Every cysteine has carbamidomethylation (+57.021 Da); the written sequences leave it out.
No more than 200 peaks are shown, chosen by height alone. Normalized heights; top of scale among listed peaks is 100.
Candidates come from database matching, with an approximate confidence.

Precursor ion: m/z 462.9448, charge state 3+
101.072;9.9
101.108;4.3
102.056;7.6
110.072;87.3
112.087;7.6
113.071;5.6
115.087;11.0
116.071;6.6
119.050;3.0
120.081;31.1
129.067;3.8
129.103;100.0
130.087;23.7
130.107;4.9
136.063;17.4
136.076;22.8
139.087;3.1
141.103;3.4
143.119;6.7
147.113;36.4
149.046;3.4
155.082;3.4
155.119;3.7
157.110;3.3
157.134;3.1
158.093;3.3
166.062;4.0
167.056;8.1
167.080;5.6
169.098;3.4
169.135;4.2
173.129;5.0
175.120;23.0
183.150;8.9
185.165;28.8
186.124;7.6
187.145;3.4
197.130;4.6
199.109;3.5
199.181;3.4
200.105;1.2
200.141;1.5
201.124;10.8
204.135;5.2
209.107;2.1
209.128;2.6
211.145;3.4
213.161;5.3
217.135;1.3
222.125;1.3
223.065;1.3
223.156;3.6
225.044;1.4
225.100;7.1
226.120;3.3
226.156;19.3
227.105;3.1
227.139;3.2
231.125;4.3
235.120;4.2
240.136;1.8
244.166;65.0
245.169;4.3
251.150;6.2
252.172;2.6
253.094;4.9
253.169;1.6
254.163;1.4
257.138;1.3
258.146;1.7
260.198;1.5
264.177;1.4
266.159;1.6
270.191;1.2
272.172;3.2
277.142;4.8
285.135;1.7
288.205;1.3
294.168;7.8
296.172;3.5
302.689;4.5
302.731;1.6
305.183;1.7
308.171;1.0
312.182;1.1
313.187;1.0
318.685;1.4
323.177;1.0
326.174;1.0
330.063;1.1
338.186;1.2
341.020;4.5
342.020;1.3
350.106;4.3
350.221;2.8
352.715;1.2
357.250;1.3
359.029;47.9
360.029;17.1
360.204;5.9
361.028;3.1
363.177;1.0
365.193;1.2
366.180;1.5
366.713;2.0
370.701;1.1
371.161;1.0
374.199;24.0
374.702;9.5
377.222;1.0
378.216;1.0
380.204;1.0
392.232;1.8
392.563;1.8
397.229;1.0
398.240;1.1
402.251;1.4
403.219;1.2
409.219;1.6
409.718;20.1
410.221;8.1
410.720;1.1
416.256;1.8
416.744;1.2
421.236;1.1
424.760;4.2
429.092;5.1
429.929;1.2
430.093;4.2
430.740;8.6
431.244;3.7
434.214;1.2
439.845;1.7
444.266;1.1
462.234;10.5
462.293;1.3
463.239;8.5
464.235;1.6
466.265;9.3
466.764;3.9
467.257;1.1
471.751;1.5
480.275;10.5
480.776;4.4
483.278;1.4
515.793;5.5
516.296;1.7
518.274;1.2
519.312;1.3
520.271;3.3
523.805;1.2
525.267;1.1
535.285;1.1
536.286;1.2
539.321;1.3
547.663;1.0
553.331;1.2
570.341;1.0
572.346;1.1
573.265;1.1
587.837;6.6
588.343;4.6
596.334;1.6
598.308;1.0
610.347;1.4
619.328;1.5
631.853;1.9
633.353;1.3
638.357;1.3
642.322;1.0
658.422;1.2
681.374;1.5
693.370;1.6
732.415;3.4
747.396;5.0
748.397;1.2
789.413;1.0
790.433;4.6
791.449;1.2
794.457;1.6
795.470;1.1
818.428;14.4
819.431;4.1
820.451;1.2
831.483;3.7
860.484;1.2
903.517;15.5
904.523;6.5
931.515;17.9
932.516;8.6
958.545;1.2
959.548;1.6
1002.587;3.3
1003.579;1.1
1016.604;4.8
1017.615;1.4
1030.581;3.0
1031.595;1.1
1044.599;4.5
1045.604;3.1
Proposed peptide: VLHRPEVQALPK 99%
Formula: C63H107N19O16; Calculated mass: 1385.8143 Da; Error: -1.3 ppm; Explained intensity: 40%; From protein: Prohibitin (NCU08946, Q1K6R7)
Peak assignments: y1-H2O at 129.103 | immonium H at 110.072 | y2 at 244.166 | y1 at 147.113 | a2 at 185.165 | y1-NH3 at 130.087 | y2-H2O at 226.156 | b8++ at 480.275 | immonium Q at 101.072 | immonium R-NH3 at 112.087 | immonium E at 102.056 | y10++ at 587.837 | b9++ at 515.793 | b2 at 213.161 | y1-H2O iso1 at 130.107 | y10++ iso1 at 588.343 | b8++ iso1 at 480.776 | y2 iso1 at 245.169 | immonium K at 101.108 | b7 at 831.483 | b6 at 732.415 | a9 at 1002.587 | y2-NH3 at 227.139 | b9 at 1030.581 | b3 at 350.221 | b6++ at 366.713 | b9++ iso1 at 516.296 | b8 at 959.548 | y9++ at 519.312 | y5-NH3 at 539.321 | y3 at 357.250 | internal PEVQA at 525.267 | internal QAL at 313.187 | internal PEV at 326.174

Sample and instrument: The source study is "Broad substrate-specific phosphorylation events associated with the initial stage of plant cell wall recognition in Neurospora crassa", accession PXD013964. The specimen is from Neurospora crassa. The sample: strain: FGSC 2489; genotype: wild type; medium: Vogel's salts, pre-grown on 2% sucrose; treatment: D-xylose; dose: 2 mM; time: 2 minute; extract: IMAC phosphopeptide enrichment. Proteins were subjected to digestion with trypsin. The instrument was Q Exactive.